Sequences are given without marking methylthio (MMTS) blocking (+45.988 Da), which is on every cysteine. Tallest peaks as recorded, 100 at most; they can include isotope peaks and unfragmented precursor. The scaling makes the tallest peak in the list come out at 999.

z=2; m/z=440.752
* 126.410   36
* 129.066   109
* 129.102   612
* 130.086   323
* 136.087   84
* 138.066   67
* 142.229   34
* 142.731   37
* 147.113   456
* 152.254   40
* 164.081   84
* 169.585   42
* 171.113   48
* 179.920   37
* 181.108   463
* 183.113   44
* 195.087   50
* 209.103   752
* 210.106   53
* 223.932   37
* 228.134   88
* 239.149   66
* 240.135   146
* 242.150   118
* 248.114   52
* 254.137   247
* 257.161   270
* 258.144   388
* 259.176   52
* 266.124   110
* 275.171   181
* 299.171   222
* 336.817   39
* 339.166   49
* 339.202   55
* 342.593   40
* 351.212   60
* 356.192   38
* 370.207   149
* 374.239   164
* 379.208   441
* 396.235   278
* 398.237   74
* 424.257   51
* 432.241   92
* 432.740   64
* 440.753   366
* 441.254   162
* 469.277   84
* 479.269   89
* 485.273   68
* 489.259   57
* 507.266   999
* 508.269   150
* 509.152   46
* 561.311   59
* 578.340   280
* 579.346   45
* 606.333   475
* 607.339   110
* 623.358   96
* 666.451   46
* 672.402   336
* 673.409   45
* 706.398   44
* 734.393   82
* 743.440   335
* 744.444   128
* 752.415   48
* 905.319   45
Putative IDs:
1. HAGLQVQK (99%)
Modifications: none
Intensity explained: 85%
Backbone bonds with an ion: 7 of 7
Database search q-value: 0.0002
Protein: MalT-like TPR region domain-containing protein (AXG93_4295s1260, A0A176WC15)
Residues: 251-258
Species: Marchantia polymorpha
Cleavage: one end was not made by the enzyme
Identified fragments: 129.066 -> internal AG, 129.102 -> y1-18, 130.086 -> y1-17, 147.113 -> y1, 171.113 -> internal GL, 181.108 -> a2, 209.103 -> b2, 210.106 -> b2 iso1, 228.134 -> internal QV, 242.150 -> internal LQ, 248.114 -> b3-18, 254.137 -> b5^2, 257.161 -> y2-18, 258.144 -> y2-17, 266.124 -> b3, 275.171 -> y2, 299.171 -> internal GLQ, 351.212 -> a4, 356.192 -> internal QVQ, 370.207 -> internal AGLQ, 374.239 -> y3, 379.208 -> b4, 398.237 -> internal GLQV, 432.241 -> precursor-17^2, 432.740 -> precursor-17^2 iso1, 440.753 -> precursor^2, 441.254 -> precursor^2 iso1, 469.277 -> internal LQVQ, 479.269 -> a5, 485.273 -> y4-17, 489.259 -> b5-18, 507.266 -> b5, 508.269 -> b5 iso1, 578.340 -> a6, 579.346 -> a6 iso1, 606.333 -> b6, 607.339 -> b6 iso1, 672.402 -> y6, 673.409 -> y6 iso1, 706.398 -> a7, 734.393 -> b7, 743.440 -> y7, 744.444 -> y7 iso1

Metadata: The sample derives from Marchantia polymorpha. enzyme=trypsin. Data were collected with HCD fragmentation on Orbitrap Exploris 480.